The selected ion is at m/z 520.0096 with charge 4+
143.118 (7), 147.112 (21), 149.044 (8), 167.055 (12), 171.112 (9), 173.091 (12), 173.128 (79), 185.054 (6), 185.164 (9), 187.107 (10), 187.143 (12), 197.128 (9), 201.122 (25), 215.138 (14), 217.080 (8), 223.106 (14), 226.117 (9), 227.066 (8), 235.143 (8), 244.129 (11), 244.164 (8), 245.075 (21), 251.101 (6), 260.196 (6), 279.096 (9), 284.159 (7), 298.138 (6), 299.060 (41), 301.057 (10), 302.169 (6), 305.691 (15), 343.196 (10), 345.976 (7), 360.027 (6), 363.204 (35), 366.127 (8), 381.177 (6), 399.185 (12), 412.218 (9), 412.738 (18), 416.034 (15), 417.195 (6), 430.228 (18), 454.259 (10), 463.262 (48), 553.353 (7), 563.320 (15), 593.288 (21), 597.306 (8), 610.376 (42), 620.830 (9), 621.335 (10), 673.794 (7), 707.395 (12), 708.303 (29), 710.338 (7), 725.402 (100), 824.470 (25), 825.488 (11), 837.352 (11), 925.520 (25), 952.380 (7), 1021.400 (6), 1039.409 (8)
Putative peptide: KDVSYDEDSITVDGHRIK (secure)
Monoisotopic mass: 2076.0124 Da
Error: -1.5 ppm
Bond coverage: 14 of 17
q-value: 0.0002
Assignments:
143.118 7 n/a
147.112 21 y1
149.044 8 n/a
167.055 12 n/a
171.112 9 n/a
173.091 12 n/a
173.128 79 int. SI-CO
185.054 6 n/a
185.164 9 n/a
187.107 10 int. VS
187.143 12 int. IT-CO
197.128 9 int. IT-H2O
201.122 25 int. SI
215.138 14 int. IT
217.080 8 int. DE-CO
223.106 14 int. SY-CO
226.117 9 b2-H2O
227.066 8 int. DE-H2O
235.143 8 n/a
244.129 11 b2
244.164 8 n/a
245.075 21 int. DE
251.101 6 int. SY
260.196 6 y2
279.096 9 int. YD
284.159 7 int. SIT-H2O
298.138 6 n/a
299.060 41 n/a
301.057 10 n/a
302.169 6 int. SIT
305.691 15 y5^2+
343.196 10 b3
345.976 7 n/a
360.027 6 n/a
363.204 35 y6^2+
366.127 8 int. SYD
381.177 6 n/a
399.185 12 n/a
412.218 9 b4-H2O
412.738 18 y7^2+
416.034 15 n/a
417.195 6 int. DSIT
430.228 18 b4
454.259 10 y8-H2O^2+
463.262 48 y8^2+
553.353 7 y4
563.320 15 y10^2+
593.288 21 b5
597.306 8 n/a
610.376 42 y5
620.830 9 y11^2+
621.335 10 y11^2+ M+1
673.794 7 n/a
707.395 12 y6-H2O
708.303 29 n/a
710.338 7 n/a
725.402 100 y6
824.470 25 y7
825.488 11 n/a
837.352 11 b7
925.520 25 y8
952.380 7 b8
1021.400 6 b9-H2O
1039.409 8 b9

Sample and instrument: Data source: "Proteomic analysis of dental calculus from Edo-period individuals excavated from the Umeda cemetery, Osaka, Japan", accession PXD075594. The sample: organism: Homo sapiens; material: dental calculus (archaeological). For digestion, trypsin was used. Acquisition details: instrument Q Exactive Plus, fragmentation HCD.